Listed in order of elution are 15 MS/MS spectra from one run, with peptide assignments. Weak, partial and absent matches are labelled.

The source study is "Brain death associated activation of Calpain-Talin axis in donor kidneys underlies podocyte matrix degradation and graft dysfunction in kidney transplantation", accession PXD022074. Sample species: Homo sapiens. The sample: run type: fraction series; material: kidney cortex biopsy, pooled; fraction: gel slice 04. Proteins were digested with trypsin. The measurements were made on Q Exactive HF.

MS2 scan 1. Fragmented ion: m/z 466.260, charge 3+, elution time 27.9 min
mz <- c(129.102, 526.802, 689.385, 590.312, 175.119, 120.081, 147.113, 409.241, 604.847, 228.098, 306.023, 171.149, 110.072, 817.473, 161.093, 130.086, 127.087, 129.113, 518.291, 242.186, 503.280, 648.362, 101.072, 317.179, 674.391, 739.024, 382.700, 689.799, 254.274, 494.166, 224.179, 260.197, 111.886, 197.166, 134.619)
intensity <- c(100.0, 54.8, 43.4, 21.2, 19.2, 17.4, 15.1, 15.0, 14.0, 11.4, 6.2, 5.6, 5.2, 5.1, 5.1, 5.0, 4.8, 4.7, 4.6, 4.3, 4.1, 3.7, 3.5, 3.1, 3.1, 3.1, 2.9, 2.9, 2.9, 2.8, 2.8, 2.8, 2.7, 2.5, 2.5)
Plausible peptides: {"TSGVPGNRPGSVIR": "85%", "something else": "15%"}
Modified residues: none; Molecular formula: C58H101N21O19
Identified fragments:
ion	m/z
y1	175.12
y10++	526.80
y12++	604.85
y13++	648.36
y10-NH3++	518.29
b3-H2O	228.10
a2	161.09
Imm-R	129.11

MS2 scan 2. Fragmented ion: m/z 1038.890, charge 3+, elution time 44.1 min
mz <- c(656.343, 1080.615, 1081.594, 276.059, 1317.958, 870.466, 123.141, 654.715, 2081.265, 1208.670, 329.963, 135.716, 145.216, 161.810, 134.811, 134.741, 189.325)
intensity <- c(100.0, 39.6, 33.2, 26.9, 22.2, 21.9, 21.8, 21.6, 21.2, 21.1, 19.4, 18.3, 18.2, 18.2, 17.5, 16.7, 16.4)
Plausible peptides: {"QKQQQPLALTQQEQQQQPLTLPQQQR with an M+1 precursor": "50%", "something else": "50%"}
Identified fragments:
ion	m/z
y5	656.34
y7	870.47
y9	1080.62
y10	1208.67

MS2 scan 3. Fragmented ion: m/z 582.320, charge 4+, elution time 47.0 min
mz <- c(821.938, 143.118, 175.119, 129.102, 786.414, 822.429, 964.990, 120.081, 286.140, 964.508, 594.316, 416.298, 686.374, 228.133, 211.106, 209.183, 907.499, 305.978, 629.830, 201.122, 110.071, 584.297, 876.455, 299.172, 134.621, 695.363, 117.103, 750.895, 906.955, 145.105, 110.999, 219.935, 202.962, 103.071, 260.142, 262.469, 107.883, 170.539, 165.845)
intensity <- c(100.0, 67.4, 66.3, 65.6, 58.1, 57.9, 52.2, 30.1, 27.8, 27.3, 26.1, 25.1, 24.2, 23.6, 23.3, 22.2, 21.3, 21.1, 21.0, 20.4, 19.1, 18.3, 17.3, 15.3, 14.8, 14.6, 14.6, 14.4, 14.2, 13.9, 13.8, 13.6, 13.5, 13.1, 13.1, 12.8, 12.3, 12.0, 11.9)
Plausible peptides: {"VQAVDAVAAELAAERYHDIKR with an M+1 precursor": "99%"}
Modified residues: none; Molecular formula: C101H165N31O32; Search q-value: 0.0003; Protein match: Spectrin beta chain, non-erythrocytic 2 (SPTBN2, O15020)
Identified fragments:
ion	m/z
y1	175.12
y3	416.30
y9++	594.32
y10++	629.83
y11++	686.37
y12++	750.90
y13++	786.41
y14++	821.94
y17++	964.51
b2	228.13
b3	299.17
b6	584.30
b2-NH3	211.11
int. AVD	286.14
Imm-H	110.07

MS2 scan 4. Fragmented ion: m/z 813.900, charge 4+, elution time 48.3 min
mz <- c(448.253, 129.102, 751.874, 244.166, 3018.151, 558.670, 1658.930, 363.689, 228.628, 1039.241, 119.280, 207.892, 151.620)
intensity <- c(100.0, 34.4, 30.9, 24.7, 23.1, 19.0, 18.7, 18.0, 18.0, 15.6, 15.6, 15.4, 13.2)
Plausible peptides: {"KSDVEYENGPQM(ox)EFQKVTTGAVRPSDPPK with an M+2 precursor": "20%", "KSDVEYEN(deam)GPQM(ox)EFQKVTTGAVRPSDPPK with an M+1 precursor": "15%", "VKVWTSGQVEEYDLDADDINSRVEMKPK with an M+1 precursor": "10%", "KSDVEYENGP(ox)QMEFQKVTTGAVRPSDPPK with an M+2 precursor": "5%", "something else": "50%"}
Identified fragments for the first candidate:
ion	m/z
y2	244.17
y4++	228.63
y8++	448.25
y1-H2O	129.10

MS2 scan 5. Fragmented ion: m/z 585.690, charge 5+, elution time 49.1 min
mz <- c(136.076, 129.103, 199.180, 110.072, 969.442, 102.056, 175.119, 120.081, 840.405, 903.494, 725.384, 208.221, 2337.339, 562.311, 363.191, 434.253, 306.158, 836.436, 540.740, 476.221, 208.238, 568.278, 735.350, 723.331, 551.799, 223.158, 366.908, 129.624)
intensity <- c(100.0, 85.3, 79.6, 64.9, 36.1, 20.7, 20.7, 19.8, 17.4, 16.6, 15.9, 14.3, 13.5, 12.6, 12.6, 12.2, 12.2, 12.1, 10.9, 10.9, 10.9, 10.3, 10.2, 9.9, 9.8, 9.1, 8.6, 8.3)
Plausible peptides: {"LLTQHENIKNEIDNYEEDYQKMR with an M+1 precursor": "75%", "LLTQHENIKN(deam)EIDNYEEDYQKMR": "5%", "LLTQHENIKNEIDN(deam)YEEDYQKMR": "5%"}
Protein match: Spectrin beta chain, non-erythrocytic 1 (SPTBN1, Q01082)
Identified fragments for the first candidate:
ion	m/z
y1	175.12
y2	306.16
y3	434.25
y4	562.31
y5++	363.19
y6	840.41
y7	969.44
y7-H2O++	476.22
y8-H2O++	540.74
a2	199.18
Imm-E	102.06
Imm-H	110.07
Imm-Y	136.08

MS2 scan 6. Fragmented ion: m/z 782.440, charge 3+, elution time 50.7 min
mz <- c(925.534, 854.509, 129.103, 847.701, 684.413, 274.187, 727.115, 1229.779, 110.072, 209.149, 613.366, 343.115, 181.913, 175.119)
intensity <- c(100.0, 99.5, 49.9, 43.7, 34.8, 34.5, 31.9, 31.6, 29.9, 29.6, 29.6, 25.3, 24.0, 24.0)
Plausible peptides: {"ARVLQSFTVDSSKAGLAPLEVR with an M+1 precursor": "90%"}
Modified residues: none; Molecular formula: C103H174N30O32; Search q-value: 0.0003; Protein match: Filamin-B (FLNB, O75369)
Identified fragments:
ion	m/z
y1	175.12
y2	274.19
y5	613.37
y8	854.51

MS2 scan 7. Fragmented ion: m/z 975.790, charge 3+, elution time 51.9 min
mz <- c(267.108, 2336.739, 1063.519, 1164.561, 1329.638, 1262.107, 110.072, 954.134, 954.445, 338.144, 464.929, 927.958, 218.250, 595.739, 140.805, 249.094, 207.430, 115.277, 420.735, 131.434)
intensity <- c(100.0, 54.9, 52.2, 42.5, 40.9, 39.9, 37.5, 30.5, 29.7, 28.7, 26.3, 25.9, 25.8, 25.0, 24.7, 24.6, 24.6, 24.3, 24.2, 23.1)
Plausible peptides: {"HEALM(ox)SDLSAYGSSIQ(deam)ALREQAQSC(cam)R": "15%", "HEALM(ox)SDLSAYGSSIQALREQAQ(deam)SC(cam)R": "15%", "HEALM(ox)SDLSAYGSSIQALREQ(deam)AQSC(cam)R": "15%", "something else": "55%"}
Identified fragments for the first candidate:
ion	m/z
y16++	927.96
y19++	1063.52
y21++	1164.56
b2	267.11
b3	338.14
y11-H2O	1329.64
y17-H2O++	954.45
b2-H2O	249.09
Imm-H	110.07

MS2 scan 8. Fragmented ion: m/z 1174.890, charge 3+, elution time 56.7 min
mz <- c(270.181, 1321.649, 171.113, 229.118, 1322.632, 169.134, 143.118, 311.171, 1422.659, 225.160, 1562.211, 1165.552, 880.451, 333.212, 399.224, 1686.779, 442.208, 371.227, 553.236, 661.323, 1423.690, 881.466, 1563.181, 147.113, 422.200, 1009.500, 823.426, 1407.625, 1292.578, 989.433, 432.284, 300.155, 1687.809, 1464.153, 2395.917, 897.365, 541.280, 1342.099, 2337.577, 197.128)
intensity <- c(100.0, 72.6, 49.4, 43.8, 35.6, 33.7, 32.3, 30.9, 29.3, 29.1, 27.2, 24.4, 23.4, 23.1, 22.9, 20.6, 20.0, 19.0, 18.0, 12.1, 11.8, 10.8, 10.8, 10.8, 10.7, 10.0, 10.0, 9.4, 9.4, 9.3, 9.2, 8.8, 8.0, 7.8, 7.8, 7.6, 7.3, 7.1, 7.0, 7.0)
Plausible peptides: unknown

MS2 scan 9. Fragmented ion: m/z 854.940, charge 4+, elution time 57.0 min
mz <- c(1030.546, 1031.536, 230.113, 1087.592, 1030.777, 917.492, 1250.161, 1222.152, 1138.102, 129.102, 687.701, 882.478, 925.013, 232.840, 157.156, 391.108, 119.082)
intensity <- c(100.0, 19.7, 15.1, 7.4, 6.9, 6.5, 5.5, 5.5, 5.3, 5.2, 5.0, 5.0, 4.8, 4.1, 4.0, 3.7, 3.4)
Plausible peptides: {"TQTAVASEEGPATLPEAEALLAQHAALRGEVER with an M+1 precursor": "50%", "something else": "50%"}
Identified fragments:
ion	m/z
y17++	917.49
y19++	1030.55
y24++	1250.16
b2	230.11

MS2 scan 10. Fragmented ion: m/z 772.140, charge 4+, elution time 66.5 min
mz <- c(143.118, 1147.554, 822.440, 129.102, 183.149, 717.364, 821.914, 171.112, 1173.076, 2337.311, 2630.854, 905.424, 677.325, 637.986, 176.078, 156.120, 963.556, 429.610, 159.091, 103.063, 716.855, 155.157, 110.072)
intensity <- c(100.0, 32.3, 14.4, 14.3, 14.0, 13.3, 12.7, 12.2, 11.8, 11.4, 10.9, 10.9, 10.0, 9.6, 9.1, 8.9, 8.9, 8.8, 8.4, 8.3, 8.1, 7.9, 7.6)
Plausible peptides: {"AVDDLNLHSYSN(deam)LPIWVNKLDMEIER": "30%", "AVDDLNLHSYSNLPIWVNKLDMEIER with an M+1 precursor": "10%", "AVDDLNLHSYSNLPIWVN(deam)KLDMEIER": "10%", "AVDDLN(deam)LHSYSNLPIWVNKLDMEIER": "5%", "something else": "45%"}
Identified fragments for the first candidate:
ion	m/z
y5	677.33
y7	905.42
y9	1147.55
y11++	716.86
y13++	821.91
y19++	1173.08
b2	171.11
a2	143.12
Imm-H	110.07
Imm-W	159.09

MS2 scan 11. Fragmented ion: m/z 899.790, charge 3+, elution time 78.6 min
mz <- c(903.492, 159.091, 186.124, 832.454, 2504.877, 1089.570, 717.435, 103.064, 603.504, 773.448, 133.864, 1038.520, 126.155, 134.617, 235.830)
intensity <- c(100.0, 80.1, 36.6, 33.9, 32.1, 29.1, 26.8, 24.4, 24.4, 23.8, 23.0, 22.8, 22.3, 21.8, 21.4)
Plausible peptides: {"DKESFYPLIDVNWWADSAVTLAR with an M+1 precursor": "55%", "something else": "45%"}
Identified fragments:
ion	m/z
y7	717.44
y8	832.45
y9	903.49
y10	1089.57
Imm-W	159.09

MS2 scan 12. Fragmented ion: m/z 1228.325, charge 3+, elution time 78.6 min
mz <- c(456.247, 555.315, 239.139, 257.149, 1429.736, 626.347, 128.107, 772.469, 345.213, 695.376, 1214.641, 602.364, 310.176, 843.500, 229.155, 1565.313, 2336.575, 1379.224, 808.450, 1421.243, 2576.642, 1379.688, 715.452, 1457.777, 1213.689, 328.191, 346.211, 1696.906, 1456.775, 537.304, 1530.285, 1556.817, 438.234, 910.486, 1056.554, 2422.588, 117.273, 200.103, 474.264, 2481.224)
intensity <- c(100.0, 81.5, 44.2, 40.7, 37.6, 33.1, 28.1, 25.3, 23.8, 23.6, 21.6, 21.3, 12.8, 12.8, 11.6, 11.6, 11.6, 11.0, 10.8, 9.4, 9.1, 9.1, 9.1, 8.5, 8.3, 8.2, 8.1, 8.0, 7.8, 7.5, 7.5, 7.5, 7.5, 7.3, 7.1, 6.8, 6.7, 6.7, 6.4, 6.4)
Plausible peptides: {"(ac)-LTAQVASLTSELTTLNATIQQQDQELAGLKQQAK": "40%", "something else": "60%"}
Identified fragments:
ion	m/z
y3	346.21
y4	474.26
y5	602.36
y6	715.45
y7	772.47
y8	843.50
y11	1213.69
y13	1456.78
y19++	1056.55
b2	257.15
b3	328.19
b4	456.25
b5	555.32
b6	626.35
b2-H2O	239.14
b3-H2O	310.18
b4-H2O	438.23
b5-H2O	537.30
b7-H2O	695.38
b8-H2O	808.45
b9-NH3	910.49
a1	128.11
a2	229.16
int. AQ	200.10
y13 isotope	1457.78

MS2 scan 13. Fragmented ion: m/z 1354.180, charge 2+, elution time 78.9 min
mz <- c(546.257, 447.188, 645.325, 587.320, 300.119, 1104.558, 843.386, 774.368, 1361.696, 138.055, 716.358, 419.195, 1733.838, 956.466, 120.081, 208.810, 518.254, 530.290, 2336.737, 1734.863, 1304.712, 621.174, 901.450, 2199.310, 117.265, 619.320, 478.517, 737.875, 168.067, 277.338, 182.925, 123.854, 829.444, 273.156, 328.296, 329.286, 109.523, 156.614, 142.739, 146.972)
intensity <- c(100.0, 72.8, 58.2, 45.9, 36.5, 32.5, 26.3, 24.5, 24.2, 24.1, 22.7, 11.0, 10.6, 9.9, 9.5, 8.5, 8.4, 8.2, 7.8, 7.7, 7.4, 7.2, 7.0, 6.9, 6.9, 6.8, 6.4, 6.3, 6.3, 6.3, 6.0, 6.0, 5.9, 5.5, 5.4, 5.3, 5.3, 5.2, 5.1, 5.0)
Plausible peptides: {"(+26)-SADFVVESIGSEVGSLGFAIEGPSQAK": "40%", "something else": "60%"}
Identified fragments:
ion	m/z
y5	530.29
y6	587.32
y7	716.36
y8	829.44
y14	1361.70
b3	300.12
b4	447.19
b5	546.26
b6	645.33
b7	774.37
b8-H2O	843.39
b9-H2O	956.47
a4	419.20
Imm-F	120.08

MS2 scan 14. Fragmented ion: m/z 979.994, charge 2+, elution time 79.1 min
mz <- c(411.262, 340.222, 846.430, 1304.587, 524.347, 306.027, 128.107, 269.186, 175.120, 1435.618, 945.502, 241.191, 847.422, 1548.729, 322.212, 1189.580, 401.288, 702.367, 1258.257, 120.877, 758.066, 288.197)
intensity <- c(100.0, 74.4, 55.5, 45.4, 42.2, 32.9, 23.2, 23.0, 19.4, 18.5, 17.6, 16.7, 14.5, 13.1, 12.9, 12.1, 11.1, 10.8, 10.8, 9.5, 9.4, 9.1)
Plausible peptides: {"(ac)-LLAALMDDEVGSGEDLLR": "90%"}
Modified residues: acetylation on the N-terminus; Molecular formula: C83H139N21O31S; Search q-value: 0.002; Protein match: Talin-2 (TLN2, Q9Y4G6)
Identified fragments:
ion	m/z
y1	175.12
y2	288.20
y3	401.29
y6	702.37
y8	846.43
y9	945.50
y11	1189.58
y12	1304.59
y13	1435.62
y14	1548.73
b2	269.19
b3	340.22
b4	411.26
b5	524.35
b3-H2O	322.21
a1	128.11
a2	241.19

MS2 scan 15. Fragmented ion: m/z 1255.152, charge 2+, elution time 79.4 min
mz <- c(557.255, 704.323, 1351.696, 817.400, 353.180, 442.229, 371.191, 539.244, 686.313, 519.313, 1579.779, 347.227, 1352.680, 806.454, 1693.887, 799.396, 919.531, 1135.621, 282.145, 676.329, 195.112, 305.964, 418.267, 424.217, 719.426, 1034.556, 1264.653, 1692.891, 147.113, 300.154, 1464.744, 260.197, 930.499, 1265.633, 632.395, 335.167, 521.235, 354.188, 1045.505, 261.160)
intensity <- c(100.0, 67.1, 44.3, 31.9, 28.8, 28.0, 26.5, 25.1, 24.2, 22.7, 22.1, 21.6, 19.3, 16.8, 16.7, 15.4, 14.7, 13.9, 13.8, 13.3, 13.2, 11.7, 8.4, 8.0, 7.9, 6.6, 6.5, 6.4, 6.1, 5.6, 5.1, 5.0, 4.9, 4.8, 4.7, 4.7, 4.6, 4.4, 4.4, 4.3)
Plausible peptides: {"(ac)-LGSAADFLLDISETDLSSLTASIK": "90%"}
Modified residues: acetylation on the N-terminus; Molecular formula: C110H181N25O41; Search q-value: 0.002; Protein match: Filamin-B (FLNB, O75369)
Identified fragments:
ion	m/z
y1	147.11
y2	260.20
y3	347.23
y4	418.27
y5	519.31
y6	632.40
y7	719.43
y8	806.45
y9	919.53
y10	1034.56
y11	1135.62
y12	1264.65
y13	1351.70
y15	1579.78
y16	1692.89
b3	300.15
b4	371.19
b5	442.23
b6	557.26
b7	704.32
b8	817.40
b9	930.50
b10	1045.51
b2-H2O	195.11
b3-H2O	282.15
b4-H2O	353.18
b5-H2O	424.22
b6-H2O	539.24
b7-H2O	686.31
b8-H2O	799.40
a7	676.33
int. FL	261.16